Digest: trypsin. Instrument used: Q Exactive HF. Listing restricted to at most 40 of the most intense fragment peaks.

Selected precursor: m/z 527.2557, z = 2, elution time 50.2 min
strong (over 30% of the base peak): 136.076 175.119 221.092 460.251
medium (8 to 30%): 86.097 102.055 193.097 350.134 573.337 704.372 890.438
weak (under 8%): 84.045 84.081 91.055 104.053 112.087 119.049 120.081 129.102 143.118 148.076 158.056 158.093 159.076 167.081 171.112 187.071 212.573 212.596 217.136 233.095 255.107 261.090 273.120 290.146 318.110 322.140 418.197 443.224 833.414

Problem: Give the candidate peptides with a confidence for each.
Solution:
1. YGEMIGLDR (99%)

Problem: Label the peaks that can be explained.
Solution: [(136.08, "imm(Y)"), (460.25, "y4"), (175.12, "y1"), (221.09, "b2"), (573.34, "y5"), (350.13, "b3"), (704.37, "y6"), (890.44, "y8"), (86.10, "imm(L/I)"), (193.10, "a2"), (102.06, "imm(E)"), (187.07, "internal-GE"), (273.12, "y2-17"), (318.11, "internal-GEM"), (104.05, "imm(M)"), (833.41, "y7"), (443.22, "y4-17"), (158.09, "y1-17"), (159.08, "internal-GE-28"), (322.14, "a3"), (171.11, "internal-IG"), (112.09, "imm(R-17)"), (233.10, "internal-EM-28"), (84.05, "imm(E-18)"), (290.15, "y2"), (143.12, "internal-IG-28"), (261.09, "internal-EM")]

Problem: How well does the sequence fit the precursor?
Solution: Error +0.7 ppm vs. calculated m/z 527.2553.

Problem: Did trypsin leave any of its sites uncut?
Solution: No, none.